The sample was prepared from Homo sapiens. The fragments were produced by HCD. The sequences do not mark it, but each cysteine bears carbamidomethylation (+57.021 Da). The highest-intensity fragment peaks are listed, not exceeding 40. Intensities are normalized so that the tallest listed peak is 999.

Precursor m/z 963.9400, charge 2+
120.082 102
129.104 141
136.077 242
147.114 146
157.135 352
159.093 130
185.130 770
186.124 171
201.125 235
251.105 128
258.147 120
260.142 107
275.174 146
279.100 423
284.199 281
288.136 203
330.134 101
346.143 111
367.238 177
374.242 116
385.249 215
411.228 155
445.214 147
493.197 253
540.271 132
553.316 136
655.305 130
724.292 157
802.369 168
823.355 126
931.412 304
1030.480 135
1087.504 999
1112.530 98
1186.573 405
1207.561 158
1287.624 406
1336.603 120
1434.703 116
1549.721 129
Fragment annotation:
147.114 → y1
411.228 → y3
540.271 → y4
655.305 → y5
802.369 → y6
931.412 → y7
1030.480 → y8
1087.504 → y9
1186.573 → y10
1287.624 → y11
1434.703 → y12
1549.721 → y13
279.100 → b2
493.197 → b4
129.104 → y1-H2O
251.105 → a2
201.125 → internal-TV
258.147 → internal-TVG
330.134 → internal-DVD
120.082 → immonium F
136.077 → immonium Y
Top hit: YDVDFTVGVEFDEYTK
Certainty: almost certain
Modifications: none | Theoretical neutral mass: 1925.8571 Da | Share of listed intensity explained: 57% | Source protein: Retinol-binding protein 2 (RBP2, P50120) | Protein positions: 61-76